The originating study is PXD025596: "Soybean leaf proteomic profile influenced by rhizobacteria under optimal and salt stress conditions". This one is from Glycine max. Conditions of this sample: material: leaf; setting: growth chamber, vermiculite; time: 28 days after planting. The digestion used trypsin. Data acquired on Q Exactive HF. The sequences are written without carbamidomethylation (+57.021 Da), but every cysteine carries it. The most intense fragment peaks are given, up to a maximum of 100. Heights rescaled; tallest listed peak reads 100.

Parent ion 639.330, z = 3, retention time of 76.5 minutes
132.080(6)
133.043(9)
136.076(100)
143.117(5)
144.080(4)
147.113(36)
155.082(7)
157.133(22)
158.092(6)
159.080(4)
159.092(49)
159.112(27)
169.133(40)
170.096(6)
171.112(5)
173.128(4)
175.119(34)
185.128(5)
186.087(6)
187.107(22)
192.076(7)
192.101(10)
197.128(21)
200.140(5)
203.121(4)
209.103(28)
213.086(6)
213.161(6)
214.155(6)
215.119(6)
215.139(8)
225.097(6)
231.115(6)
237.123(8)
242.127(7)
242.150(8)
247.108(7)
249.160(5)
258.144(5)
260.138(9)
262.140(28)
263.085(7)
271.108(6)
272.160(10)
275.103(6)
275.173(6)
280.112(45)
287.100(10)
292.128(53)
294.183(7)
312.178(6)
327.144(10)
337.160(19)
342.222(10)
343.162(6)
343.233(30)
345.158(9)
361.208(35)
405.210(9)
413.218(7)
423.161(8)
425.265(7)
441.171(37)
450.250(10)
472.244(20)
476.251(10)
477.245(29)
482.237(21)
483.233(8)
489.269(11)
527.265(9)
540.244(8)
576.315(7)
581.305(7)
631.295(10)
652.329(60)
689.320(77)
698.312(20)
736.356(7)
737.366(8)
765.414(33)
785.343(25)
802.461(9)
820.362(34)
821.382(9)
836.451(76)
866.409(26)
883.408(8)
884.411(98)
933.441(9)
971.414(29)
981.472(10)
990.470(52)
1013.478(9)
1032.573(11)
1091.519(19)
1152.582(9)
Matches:
* VSSAVHSTDPVAIYQVDK (0.98)
Molecular formula: C84H134N22O29; Calculated mass: 1914.9687 Da; Bond coverage: 11 of 17; Measured neutral mass: 1914.968 Da
Marked peaks:
136.08,Y immonium
884.41,b9
836.45,y7
652.33,y5
441.17,internal HSTD
147.11,y1
361.21,y3
765.41,y6
262.14,y2
159.11,a2
187.11,b2
472.24,y4-NH3
1032.57,y9
489.27,y4
476.25,internal AIYQ
981.47,b10
405.21,internal IYQ
581.31,b6
343.16,internal QVD
258.14,internal SAV